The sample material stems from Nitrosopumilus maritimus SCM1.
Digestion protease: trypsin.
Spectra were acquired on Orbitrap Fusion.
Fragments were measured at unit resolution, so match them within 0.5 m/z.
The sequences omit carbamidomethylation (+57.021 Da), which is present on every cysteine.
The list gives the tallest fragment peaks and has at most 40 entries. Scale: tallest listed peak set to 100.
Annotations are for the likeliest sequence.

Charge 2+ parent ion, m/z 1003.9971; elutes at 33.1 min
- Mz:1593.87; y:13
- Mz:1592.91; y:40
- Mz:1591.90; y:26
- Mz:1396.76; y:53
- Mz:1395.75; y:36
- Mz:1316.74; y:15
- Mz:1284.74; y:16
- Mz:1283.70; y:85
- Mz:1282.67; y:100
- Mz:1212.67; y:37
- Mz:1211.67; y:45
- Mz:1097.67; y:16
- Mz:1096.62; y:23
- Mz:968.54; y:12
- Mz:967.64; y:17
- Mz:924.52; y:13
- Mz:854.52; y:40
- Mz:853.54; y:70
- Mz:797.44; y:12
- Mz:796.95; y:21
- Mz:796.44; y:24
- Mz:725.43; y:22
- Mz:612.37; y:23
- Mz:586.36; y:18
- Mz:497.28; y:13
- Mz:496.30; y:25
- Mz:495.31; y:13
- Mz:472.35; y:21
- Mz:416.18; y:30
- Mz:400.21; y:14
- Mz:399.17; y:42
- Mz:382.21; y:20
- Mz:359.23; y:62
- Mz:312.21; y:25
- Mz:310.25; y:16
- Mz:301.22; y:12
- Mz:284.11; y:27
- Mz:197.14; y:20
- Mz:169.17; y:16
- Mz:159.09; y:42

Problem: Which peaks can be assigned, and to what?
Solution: 284.11 [b2-NH3] | 301.22 [b2] | 359.23 [y3] | 399.17 [b3-NH3] | 400.21 [b3-NH3 13C] | 416.18 [b3] | 472.35 [y4] | 495.31 [b4-H2O] | 496.30 [b4-NH3] | 586.36 [y5] | 612.37 [b5] | 725.43 [b6] | 796.44 [b7] | 853.54 [y8] | 854.52 [y8 13C] | 967.64 [y9] | 968.54 [y9 13C] | 1096.62 [y10] | 1097.67 [y10 13C] | 1211.67 [y11] | 1212.67 [y11 13C] | 1282.67 [y12] | 1283.70 [y12 13C] | 1395.75 [y13] | 1591.90 [y15]

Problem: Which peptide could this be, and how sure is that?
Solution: WNDPVIADENPGLNLPDK (high, 99%)

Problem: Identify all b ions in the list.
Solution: b2, b3, b5, b6 and b7.

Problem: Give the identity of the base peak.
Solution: The ion at m/z 1282.67 is y12, corresponding to the last 12 residues (ADENPGLNLPDK), charge 1+.